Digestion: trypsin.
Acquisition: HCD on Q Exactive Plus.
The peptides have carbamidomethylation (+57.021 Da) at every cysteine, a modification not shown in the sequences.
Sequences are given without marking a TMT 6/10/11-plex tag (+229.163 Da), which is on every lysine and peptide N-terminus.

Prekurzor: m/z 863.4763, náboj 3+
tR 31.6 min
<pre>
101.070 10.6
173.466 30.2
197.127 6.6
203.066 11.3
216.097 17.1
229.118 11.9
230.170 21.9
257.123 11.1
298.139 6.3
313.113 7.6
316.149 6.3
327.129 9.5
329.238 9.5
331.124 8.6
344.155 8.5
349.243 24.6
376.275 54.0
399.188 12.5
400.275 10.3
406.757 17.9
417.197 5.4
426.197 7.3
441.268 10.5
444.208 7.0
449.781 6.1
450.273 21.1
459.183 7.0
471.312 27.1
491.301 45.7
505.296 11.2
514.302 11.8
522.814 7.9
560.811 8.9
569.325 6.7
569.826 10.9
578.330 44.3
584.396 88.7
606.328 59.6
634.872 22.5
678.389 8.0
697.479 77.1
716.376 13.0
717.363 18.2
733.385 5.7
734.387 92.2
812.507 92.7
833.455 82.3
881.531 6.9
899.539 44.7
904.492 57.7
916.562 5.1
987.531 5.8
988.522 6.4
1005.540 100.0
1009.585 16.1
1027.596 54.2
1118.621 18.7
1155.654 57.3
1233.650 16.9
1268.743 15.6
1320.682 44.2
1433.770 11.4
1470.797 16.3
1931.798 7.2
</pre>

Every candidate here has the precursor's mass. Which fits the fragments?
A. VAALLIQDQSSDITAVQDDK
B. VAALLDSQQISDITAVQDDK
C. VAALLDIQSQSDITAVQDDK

It is B, VAALLDSQQISDITAVQDDK. The matched b and y ions number 17 for A, 22 for B and 18 for C.

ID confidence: high
Ions assigned: 376.275 = y1, 491.301 = y2, 606.328 = y3, 734.387 = y4, 833.455 = y5, 904.492 = y6, 1005.540 = y7, 1118.621 = y8, 1233.650 = y9, 1320.682 = y10, 1433.770 = y11, 329.238 = b1, 400.275 = b2, 471.312 = b3, 584.396 = b4, 697.479 = b5, 812.507 = b6, 899.539 = b7, 1027.596 = b8, 1155.654 = b9, 1268.743 = b10, 1470.797 = b12, 716.376 = y4-H2O, 717.363 = y4-NH3, 987.531 = y7-H2O, 988.522 = y7-NH3, 881.531 = b7-H2O, 1009.585 = b8-H2O, 203.066 = internal-DS, 216.097 = internal-SQ, 229.118 = internal-LD, 257.123 = internal-QQ, 298.139 = internal-LDS-H2O, 313.113 = internal-DSQ-H2O, 316.149 = internal-LDS, 331.124 = internal-DSQ, 344.155 = internal-SQQ, 417.197 = internal-SDIT, 444.208 = internal-LDSQ, 459.183 = internal-DSQQ, 101.070 = Q immonium, 230.170 = cleaved tag